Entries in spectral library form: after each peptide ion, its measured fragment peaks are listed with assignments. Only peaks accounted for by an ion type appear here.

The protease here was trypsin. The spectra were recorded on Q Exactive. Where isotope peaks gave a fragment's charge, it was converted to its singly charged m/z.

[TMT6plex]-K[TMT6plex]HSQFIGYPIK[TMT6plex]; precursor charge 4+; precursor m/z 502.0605
* 376.275|1000 y_1
* 939.576|726 b_4
* 1058.650|667 a_5
* 136.076|585 imm Y
* 586.412|553 y_3
* 120.081|547 imm F
* 1086.645|536 b_5
* 230.170|533 tag ion
* 489.359|407 y_2
* 1256.750|401 b_7
* 911.581|382 a_4
* 811.517|173 b_3
* 1171.735|145 a_6
* 1199.728|136 b_6
* 183.149|130 internal-PI-CO
* 921.567|122 b_4-H2O
* 724.485|110 b_2
* 211.144|34 internal-PI
* 313.864|31 b_4^3+
* 397.257|27 b_3-H2O^2+
ID confidence: 99%

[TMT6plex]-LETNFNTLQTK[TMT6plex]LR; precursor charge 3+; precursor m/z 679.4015
* 230.170|1000 tag ion
* 175.119|431 y_1
* 2036.186|370 precursor
* 120.081|300 imm F
* 687.388|217 b_4
* 472.296|134 b_2
* 288.203|125 y_2
* 834.455|86 b_5
* 158.092|84 y_1-NH3
* 315.259|79 a_1
* 573.345|65 b_3
* 1564.894|57 y_11
* 948.495|56 b_6
* 1088.694|53 y_7
* 1049.541|49 b_7
* 874.567|46 y_5
ID confidence: 99%